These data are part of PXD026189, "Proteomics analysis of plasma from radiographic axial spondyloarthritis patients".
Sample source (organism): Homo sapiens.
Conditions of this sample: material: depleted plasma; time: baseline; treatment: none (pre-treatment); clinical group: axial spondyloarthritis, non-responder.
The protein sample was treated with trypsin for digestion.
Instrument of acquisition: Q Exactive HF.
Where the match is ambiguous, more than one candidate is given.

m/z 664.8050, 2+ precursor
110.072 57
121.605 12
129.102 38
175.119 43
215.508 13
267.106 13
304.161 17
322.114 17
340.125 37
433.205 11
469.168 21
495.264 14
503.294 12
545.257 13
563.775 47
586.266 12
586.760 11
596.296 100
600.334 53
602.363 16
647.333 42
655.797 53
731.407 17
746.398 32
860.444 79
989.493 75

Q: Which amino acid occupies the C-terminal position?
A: Arginine, R.

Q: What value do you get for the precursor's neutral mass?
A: 1327.595 Da. Working: subtract the proton mass 1.00728 from the m/z, then multiply by 2.

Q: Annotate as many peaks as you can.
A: y1 +R at 175.119 | y4 +NTL at 503.294 | y5 +V at 602.363 | y6 +E at 731.407 | y7 +Q(deam) at 860.444 | y8 +E at 989.493 | y9++ +H at 563.775 | b3 +SN(deam)H at 340.125 | b4 +E at 469.168 | b3-H2O at 322.114 | precursor-H2O++ at 655.797 | H immonium at 110.072

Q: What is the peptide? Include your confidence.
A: SN(deam)HEQ(deam)EVNTLR
Match confidence: 98%

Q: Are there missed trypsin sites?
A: No, none.